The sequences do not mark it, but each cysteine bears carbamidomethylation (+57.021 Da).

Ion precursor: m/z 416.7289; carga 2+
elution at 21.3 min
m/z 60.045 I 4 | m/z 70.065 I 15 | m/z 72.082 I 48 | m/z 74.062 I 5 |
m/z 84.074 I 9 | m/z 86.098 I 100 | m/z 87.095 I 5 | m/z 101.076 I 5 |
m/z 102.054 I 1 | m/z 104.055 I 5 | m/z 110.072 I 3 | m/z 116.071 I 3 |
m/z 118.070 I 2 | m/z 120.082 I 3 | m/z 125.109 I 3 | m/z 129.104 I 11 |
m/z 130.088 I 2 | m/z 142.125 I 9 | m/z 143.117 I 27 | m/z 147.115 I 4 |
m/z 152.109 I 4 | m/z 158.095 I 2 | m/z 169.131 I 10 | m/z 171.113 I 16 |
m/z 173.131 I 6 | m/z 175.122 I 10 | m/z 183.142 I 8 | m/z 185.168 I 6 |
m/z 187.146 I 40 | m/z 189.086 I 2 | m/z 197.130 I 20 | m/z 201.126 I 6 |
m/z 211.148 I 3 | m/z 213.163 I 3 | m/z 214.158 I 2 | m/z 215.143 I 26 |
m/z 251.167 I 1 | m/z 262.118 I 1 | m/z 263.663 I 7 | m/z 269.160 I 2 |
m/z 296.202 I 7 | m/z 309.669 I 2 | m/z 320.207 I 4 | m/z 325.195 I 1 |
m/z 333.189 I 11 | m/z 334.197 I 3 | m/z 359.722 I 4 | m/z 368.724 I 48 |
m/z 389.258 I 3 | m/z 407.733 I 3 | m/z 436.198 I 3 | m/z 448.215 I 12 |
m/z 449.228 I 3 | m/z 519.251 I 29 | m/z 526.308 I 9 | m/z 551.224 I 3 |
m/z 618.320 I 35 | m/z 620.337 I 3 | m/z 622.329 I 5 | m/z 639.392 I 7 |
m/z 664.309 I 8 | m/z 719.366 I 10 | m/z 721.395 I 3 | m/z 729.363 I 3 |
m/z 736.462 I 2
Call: LTVADSAR (high)
Mods: none
Theoretical neutral mass: 831.4450 Da
Precursor error: -2.1 ppm
Explained intensity: 60%
Bonds covered: 6 of 7
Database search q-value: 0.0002
Order taken from the database: S6-A7
Interpreted peaks:
- 175.122: y1
- 333.189: y3
- 448.215: y4
- 519.251: y5
- 618.320: y6
- 309.669: y6 2+
- 719.366: y7
- 215.143: b2
- 158.095: y1-NH3
- 197.130: b2-H2O
- 296.202: b3-H2O
- 187.146: a2
- 143.117: internal VA-CO
- 171.113: internal VA
- 60.045: imm. S
- 72.082: imm. V
- 86.098: imm. L/I

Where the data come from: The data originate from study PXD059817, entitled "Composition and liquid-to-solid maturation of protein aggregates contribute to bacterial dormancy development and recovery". This one is from Escherichia coli. Sample conditions: material: cells; extract: insoluble protein aggregates (detergent-washed pellet). Cleavage enzyme: trypsin. Note that the instrument was Q Exactive HF.